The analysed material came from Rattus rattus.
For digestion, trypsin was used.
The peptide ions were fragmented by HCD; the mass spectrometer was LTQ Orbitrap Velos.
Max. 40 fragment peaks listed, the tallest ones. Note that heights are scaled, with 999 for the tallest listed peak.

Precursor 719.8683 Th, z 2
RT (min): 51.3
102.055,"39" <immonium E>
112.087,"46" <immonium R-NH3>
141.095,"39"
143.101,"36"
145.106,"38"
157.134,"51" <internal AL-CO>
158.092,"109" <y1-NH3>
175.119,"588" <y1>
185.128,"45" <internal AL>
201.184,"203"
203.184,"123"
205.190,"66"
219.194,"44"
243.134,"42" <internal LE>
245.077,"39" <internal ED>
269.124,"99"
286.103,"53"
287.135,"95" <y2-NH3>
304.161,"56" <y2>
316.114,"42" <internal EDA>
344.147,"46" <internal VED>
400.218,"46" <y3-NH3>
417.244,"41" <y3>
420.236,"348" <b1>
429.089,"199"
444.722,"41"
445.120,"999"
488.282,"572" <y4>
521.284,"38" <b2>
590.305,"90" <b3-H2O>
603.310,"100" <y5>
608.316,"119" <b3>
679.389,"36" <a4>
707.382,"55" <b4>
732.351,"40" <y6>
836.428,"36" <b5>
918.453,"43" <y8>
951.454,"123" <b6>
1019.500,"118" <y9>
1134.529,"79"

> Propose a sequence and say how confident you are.
  (itraq8)-DTSVEDALER (firm)

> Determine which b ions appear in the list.
b1, b2, b3, b4, b5 and b6.